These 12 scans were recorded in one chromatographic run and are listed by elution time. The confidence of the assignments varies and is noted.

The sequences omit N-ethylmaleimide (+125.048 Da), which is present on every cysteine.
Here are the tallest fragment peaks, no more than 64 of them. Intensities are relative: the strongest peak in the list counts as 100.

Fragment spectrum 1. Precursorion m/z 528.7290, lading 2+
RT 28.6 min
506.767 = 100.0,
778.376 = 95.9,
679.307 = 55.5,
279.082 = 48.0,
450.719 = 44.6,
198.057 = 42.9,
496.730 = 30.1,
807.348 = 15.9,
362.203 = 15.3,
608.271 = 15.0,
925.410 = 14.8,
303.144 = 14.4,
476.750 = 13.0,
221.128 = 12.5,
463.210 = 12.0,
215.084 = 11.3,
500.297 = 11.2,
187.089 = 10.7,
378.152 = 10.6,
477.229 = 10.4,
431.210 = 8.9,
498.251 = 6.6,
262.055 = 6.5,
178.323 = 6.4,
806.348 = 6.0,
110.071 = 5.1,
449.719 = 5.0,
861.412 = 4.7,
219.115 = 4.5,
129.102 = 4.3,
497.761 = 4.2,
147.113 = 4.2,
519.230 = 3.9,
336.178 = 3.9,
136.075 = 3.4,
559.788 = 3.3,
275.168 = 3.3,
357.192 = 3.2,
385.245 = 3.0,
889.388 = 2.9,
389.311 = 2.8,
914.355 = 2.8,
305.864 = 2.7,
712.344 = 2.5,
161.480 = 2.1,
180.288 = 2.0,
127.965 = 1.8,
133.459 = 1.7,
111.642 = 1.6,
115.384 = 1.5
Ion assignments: {"y1-H2O": 129.102, "y1": 147.113, "b2-CH4SO": 215.084, "y3": 275.168, "b2": 279.082, "y4": 362.203, "b3": 378.152, "y9-CH4SO 2+": 431.210, "y9 2+": 463.210, "y5": 477.229, "precursor-CH4SO 2+": 496.730, "y6": 608.271, "y7": 679.307, "y8": 778.376, "y9-CH4SO": 861.412, "y9": 925.410}
Proposed peptide: MM(ox)VAMDSGAK
ID confidence: 0.99
Also possible: nothing close
Modifications: oxidation on M2; Chemical formula: C41H73N11O15S3; Theoretical neutral mass: 1055.4450 Da; Precursor error: -1.4 ppm; Share of listed intensity explained: 49%; Measured neutral mass: 1055.443 Da

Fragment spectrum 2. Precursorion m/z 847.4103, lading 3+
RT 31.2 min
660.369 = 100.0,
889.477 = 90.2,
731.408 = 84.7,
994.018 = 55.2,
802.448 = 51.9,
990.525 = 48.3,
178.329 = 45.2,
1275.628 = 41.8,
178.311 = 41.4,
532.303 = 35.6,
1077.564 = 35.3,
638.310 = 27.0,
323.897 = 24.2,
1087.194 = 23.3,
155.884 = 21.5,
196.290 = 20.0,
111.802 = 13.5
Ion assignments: {"b13 2+": 638.310, "y8": 660.369, "y9": 731.408, "y10": 802.448, "y11": 889.477, "y12": 990.525, "y23 2+": 994.018, "y13": 1077.564}
Proposed peptide: SSTDYTGRPAPAASTSTSAAGAGAGTVK
ID confidence: 0.90
Also possible: nothing close
Modifications: none; Chemical formula: C104H170N32O42; Theoretical neutral mass: 2539.2150 Da; Precursor error: -2.3 ppm; Share of listed intensity explained: 65%; Taxon: Rhodotorula toruloides; Measured neutral mass: 2539.209 Da

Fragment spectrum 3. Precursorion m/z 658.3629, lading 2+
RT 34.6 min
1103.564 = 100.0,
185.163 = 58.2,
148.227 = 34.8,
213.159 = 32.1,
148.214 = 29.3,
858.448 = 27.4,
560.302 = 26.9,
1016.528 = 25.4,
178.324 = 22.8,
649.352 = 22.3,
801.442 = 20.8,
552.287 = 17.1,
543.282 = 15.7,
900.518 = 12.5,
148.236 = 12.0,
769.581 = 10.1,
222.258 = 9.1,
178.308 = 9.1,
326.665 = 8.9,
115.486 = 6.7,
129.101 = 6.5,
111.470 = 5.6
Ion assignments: {"y1-H2O": 129.101, "a2": 185.163, "b2": 213.159, "y11 2+": 552.287, "y5": 560.302, "precursor-H2O 2+": 649.352, "y10": 1016.528, "y11": 1103.564}
Proposed peptide: VLSGTAQVGQEVK
ID confidence: 0.90
Also possible: nothing close
Modifications: none; Chemical formula: C56H98N16O20; Theoretical neutral mass: 1314.7143 Da; Precursor error: -2.3 ppm; Share of listed intensity explained: 56%; Measured neutral mass: 1314.711 Da

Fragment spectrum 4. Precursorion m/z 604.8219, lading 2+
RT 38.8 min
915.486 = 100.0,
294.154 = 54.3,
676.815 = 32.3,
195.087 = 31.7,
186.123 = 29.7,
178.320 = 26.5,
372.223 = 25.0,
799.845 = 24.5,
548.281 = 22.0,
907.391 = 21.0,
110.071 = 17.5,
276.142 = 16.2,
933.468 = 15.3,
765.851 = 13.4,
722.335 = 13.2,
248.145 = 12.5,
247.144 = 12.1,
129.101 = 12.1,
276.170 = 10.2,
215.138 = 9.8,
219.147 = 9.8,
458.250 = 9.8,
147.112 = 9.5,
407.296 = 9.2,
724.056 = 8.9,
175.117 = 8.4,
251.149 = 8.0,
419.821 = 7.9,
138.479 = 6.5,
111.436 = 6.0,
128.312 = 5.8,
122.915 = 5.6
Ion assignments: {"immonium H": 110.071, "y1": 175.117, "b2": 195.087, "internal IT": 215.138, "b3-H2O": 276.142, "y2": 276.170, "b3": 294.154, "y9 2+": 458.250, "y9": 915.486, "b10": 933.468}
Proposed peptide: HGVPGITGVDTR
ID confidence: 0.90
Also possible: nothing close
Modifications: none; Chemical formula: C51H85N17O17; Theoretical neutral mass: 1207.6309 Da; Precursor error: -1.4 ppm; Share of listed intensity explained: 46%; Measured neutral mass: 1207.629 Da

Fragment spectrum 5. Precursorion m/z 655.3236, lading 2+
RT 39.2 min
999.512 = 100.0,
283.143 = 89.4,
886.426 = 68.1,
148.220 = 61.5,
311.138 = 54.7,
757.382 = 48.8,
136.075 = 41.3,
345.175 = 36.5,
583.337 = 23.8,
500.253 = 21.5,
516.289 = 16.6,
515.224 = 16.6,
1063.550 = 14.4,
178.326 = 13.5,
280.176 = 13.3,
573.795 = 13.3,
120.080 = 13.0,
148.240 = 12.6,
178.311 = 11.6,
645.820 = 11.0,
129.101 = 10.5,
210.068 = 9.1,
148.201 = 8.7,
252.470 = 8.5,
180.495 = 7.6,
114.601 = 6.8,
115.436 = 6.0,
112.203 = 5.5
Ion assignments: {"immonium F": 120.080, "y1-H2O": 129.101, "immonium Y": 136.075, "a2": 283.143, "b2": 311.138, "y9 2+": 500.253, "y10 2+": 573.795, "y7": 757.382, "y8": 886.426, "y9": 999.512}
Proposed peptide: YFIESGEHISK
ID confidence: 0.90
Also possible: nothing close
Modifications: none; Chemical formula: C60H88N14O19; Theoretical neutral mass: 1308.6350 Da; Precursor error: -1.8 ppm; Share of listed intensity explained: 62%; Measured neutral mass: 1308.633 Da

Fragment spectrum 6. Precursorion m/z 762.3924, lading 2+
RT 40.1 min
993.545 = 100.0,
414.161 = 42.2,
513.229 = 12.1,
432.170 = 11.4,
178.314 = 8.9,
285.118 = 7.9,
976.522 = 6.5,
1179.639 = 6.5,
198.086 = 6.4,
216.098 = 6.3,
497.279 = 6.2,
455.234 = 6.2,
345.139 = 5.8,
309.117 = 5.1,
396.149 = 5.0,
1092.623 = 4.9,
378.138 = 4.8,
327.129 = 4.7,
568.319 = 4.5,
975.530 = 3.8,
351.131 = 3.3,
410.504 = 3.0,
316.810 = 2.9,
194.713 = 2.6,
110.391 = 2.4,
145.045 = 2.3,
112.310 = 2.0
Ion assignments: {"internal SQ-H2O": 198.086, "internal SQ": 216.098, "b3-H2O": 327.129, "b3": 345.139, "b4-H2O": 414.161, "b4": 432.170, "y4": 455.234, "y9 2+": 497.279, "b5-H2O": 513.229, "y5": 568.319, "y9-H2O": 975.530, "y9-NH3": 976.522, "y9": 993.545, "y10": 1092.623, "y11": 1179.639}
Proposed peptide: (ac)-SSQSVPTVQLHNGK
ID confidence: 0.90
Also possible: nothing close
Modifications: acetylation on the N-terminus; Chemical formula: C64H106N20O23; Theoretical neutral mass: 1522.7740 Da; Precursor error: -2.4 ppm; Share of listed intensity explained: 82%; Measured neutral mass: 1522.770 Da

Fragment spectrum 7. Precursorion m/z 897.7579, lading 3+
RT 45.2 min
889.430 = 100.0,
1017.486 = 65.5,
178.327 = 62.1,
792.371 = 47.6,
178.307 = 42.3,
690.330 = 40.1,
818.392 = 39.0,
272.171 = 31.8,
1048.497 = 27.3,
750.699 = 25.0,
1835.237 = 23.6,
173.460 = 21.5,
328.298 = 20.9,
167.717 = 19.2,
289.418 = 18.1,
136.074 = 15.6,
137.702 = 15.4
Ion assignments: {"immonium Y": 136.074, "y5": 690.330, "y6": 818.392, "y7": 889.430, "y8": 1017.486}
Proposed peptide: ATYSQM(ox)HVLEQQELQAQMQQQR
ID confidence: 0.60
Also possible: nothing close
Measured neutral mass: 2690.252 Da

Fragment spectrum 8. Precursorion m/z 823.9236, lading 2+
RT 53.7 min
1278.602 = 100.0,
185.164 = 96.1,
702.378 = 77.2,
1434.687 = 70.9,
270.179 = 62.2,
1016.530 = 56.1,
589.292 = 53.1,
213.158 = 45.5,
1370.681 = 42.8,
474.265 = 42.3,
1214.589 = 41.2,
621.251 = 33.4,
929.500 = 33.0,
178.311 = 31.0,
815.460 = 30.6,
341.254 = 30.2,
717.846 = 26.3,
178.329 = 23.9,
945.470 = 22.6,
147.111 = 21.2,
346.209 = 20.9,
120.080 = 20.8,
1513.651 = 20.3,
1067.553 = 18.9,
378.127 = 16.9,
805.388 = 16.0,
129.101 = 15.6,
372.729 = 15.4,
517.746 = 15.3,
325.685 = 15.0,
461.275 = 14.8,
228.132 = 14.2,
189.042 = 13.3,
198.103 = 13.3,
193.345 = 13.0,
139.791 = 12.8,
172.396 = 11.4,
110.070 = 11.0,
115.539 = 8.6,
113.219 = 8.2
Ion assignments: {"y1-H2O": 129.101, "y1": 147.111, "a2": 185.164, "b2": 213.158, "internal NI": 228.132, "b3": 270.179, "y3": 346.209, "y4": 474.265, "y5": 589.292, "y6": 702.378, "y13 2+": 717.846, "y7": 815.460, "y8": 929.500, "b9": 945.470, "y9": 1016.530, "y11": 1278.602, "y13-CH4SO": 1370.681, "y13": 1434.687}
Proposed peptide: VIGVDM(ox)SNIIDQAQK
ID confidence: 0.99
Also possible: nothing close
Modifications: oxidation on M6; Chemical formula: C69H119N19O25S; Theoretical neutral mass: 1645.8345 Da; Precursor error: -1.1 ppm; Share of listed intensity explained: 67%; Measured neutral mass: 1645.833 Da

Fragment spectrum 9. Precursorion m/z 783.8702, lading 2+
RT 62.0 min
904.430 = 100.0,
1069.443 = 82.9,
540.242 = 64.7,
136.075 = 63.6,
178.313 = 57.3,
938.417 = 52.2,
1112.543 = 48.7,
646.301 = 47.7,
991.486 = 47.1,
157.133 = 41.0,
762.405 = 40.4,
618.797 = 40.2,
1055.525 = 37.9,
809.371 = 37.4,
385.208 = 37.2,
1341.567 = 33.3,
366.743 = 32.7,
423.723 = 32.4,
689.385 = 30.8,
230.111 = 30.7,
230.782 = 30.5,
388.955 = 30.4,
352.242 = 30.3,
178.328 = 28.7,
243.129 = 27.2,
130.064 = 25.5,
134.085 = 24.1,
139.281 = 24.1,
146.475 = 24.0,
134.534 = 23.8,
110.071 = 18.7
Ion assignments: {"immonium Y": 136.075, "a2": 157.133, "b4": 385.208, "y6": 646.301, "y7": 809.371, "y8": 938.417, "y9": 1069.443}
Proposed peptide: AIEALMEYSPDEAK
ID confidence: 0.90
Also possible: nothing close
Modifications: none; Chemical formula: C68H107N15O25S; Theoretical neutral mass: 1565.7283 Da; Precursor error: -1.6 ppm; Share of listed intensity explained: 29%; Measured neutral mass: 1565.726 Da

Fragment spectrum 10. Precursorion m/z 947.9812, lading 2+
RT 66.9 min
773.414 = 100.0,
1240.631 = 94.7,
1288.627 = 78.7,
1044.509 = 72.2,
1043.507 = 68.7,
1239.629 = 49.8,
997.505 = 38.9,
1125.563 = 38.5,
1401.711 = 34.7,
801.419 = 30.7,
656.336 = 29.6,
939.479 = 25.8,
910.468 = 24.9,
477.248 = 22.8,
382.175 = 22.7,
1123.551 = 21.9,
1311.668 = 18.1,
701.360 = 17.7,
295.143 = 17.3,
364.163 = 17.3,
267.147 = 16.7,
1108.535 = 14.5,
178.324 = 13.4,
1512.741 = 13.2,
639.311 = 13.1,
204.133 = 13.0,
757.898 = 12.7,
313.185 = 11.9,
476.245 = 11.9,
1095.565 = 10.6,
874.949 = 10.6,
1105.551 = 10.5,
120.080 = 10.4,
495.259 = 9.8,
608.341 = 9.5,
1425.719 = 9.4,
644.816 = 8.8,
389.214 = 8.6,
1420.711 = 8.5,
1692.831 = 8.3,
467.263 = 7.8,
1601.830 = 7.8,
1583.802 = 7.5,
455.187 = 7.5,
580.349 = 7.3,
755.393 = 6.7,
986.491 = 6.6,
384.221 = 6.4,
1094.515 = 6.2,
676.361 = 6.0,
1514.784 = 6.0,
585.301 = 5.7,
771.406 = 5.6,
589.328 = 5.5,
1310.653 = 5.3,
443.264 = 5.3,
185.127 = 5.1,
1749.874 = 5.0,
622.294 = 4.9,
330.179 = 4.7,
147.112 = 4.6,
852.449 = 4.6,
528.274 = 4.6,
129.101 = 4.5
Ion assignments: {"y1-H2O": 129.101, "y1": 147.112, "b2": 185.127, "b3": 313.185, "b4": 384.221, "b6": 585.301, "b7-NH3": 639.311, "b7": 656.336, "b9": 852.449, "precursor-NH3 2+": 939.479, "y9": 1043.507, "y9 iso1": 1044.509, "y10-NH3": 1125.563, "y11": 1239.629, "y12": 1310.653, "y16-H2O": 1692.831}
Proposed peptide: ALQASNAPVPPELEEMAK
ID confidence: 0.90
Also possible: nothing close
Modifications: none; Chemical formula: C82H135N21O28S; Theoretical neutral mass: 1893.9506 Da; Precursor error: -1.5 ppm; Share of listed intensity explained: 30%; Measured neutral mass: 1893.948 Da

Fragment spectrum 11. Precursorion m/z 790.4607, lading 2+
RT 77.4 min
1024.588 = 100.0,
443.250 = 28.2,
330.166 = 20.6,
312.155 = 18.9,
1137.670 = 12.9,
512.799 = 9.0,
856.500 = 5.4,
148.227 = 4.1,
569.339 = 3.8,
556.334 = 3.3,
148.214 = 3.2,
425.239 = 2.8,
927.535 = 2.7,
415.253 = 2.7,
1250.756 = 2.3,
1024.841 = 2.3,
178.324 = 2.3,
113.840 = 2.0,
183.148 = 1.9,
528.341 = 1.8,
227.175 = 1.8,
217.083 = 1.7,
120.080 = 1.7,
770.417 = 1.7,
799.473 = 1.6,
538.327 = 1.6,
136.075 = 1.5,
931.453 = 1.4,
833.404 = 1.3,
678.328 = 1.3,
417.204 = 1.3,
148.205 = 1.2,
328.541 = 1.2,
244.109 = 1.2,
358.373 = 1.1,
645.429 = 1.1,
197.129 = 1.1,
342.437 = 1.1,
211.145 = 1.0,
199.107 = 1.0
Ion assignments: {"internal IP-CO": 183.148, "internal IP": 211.145, "b2": 217.083, "internal II": 227.175, "b3-H2O": 312.155, "b3": 330.166, "a4": 415.253, "b4-H2O": 425.239, "b4": 443.250, "y11 2+": 512.799, "a5": 528.341, "b5-H2O": 538.327, "b5": 556.334, "y12 2+": 569.339, "y8": 799.473, "y9": 856.500, "y10": 927.535, "y11": 1024.588, "y12": 1137.670, "y13": 1250.756}
Proposed peptide: DTIIIPAGGAVNLAVR
ID confidence: 0.90
Also possible: nothing close
Modifications: none; Chemical formula: C70H122N20O21; Theoretical neutral mass: 1578.9093 Da; Precursor error: -1.6 ppm; Share of listed intensity explained: 87%; Measured neutral mass: 1578.907 Da

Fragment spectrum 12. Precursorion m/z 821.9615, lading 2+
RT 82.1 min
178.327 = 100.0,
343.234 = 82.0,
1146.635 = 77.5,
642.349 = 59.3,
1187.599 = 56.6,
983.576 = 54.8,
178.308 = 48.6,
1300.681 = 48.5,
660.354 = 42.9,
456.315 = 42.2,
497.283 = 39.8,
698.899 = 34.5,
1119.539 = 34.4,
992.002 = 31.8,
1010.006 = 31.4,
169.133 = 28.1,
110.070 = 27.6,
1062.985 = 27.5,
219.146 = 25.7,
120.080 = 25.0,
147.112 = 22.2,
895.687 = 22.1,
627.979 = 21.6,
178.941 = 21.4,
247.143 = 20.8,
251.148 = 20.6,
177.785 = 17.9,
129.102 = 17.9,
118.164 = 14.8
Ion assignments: {"immonium H": 110.070, "immonium F": 120.080, "y1-H2O": 129.102, "y1": 147.112, "a2": 219.146, "b2": 247.143, "internal LH": 251.148, "y3": 343.234, "y4": 456.315, "b4": 497.283, "y11 2+": 642.349, "b5": 660.354, "y12 2+": 698.899, "y9": 983.576, "y10": 1146.635, "b10": 1187.599, "b11": 1300.681}
Proposed peptide: FVLHYIADLDIPVK
ID confidence: 0.99
Also possible: nothing close
Modifications: none; Chemical formula: C80H123N17O20; Theoretical neutral mass: 1641.9130 Da; Precursor error: -2.8 ppm; Share of listed intensity explained: 64%; Measured neutral mass: 1641.908 Da

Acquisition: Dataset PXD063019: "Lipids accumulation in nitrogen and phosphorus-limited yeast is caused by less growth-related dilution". Species in the dataset: Yarrowia lipolytica and Rhodotorula toruloides. Experimental condition: strain: IFO0880; material: cells; method: label-free data-dependent acquisition, Orbitrap Fusion Lumos. Cleavage enzyme: trypsin. Fragmentation by HCD.